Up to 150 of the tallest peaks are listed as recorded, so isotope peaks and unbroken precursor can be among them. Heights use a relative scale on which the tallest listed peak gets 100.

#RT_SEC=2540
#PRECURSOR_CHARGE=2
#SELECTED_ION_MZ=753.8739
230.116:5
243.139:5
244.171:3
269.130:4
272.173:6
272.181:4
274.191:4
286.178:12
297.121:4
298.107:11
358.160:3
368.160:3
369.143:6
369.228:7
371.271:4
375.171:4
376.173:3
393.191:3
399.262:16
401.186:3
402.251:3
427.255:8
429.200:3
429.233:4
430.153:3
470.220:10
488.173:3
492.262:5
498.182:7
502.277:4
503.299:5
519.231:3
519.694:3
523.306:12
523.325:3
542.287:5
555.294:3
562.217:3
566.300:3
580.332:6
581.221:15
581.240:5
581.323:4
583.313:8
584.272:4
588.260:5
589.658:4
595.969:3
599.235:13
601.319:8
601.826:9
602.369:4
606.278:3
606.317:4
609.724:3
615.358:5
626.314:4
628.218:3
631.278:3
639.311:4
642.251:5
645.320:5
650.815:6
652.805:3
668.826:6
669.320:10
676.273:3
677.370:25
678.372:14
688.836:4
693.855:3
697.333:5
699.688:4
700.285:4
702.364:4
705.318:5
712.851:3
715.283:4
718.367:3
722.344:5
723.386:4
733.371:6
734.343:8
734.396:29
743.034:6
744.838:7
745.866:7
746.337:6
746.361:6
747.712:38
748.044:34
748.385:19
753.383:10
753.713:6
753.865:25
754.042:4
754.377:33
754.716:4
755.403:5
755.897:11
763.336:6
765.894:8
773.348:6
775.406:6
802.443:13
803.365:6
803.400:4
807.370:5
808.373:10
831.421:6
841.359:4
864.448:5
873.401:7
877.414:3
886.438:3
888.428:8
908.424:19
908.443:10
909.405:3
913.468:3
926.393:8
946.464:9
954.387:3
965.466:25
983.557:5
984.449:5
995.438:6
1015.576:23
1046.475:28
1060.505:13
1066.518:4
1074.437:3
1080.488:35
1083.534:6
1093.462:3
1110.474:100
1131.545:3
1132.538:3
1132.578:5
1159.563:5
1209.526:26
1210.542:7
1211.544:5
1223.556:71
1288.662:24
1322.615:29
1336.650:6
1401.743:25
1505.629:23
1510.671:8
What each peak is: y2 272.173 | int LED 358.160 | y3 369.228 | a4 399.262 | b4 427.255 | int ALED 429.200 | y5 523.306 | b5 542.287 | y6 580.332 | y13-H2O^2 652.805 | y7 677.370 | y7 M+1 678.372 | y14^2 697.333 | y8 734.396 | b7 773.348 | y9 908.443 | b9-H2O 909.405 | y10 965.466 | b10 984.449 | y11 1080.488 | y12 1209.526 | y13 1322.615
Peptide matches: {"LALEDGC[+71.0371]GPGPGPPR": "99%"}
PTMs: propionamide on C7
Calculated monoisotopic mass: 1505.7297 Da
Mass error: +2.4 ppm
Matched intensity: 21%
Cleavages seen: 12 of 14
Protein match: E3 ubiquitin-protein ligase TRIM47 (TRIM47, Q96LD4)
Protein positions: 341-355
Species: Homo sapiens
Observed mass: 1505.733 Da
Order not shown by the fragments: P11-G12, P14-R15

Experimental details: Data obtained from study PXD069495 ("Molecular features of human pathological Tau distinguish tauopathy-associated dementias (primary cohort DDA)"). The material is from Homo sapiens. Proteins were proteolysed with trypsin. Measured on timsTOF Pro.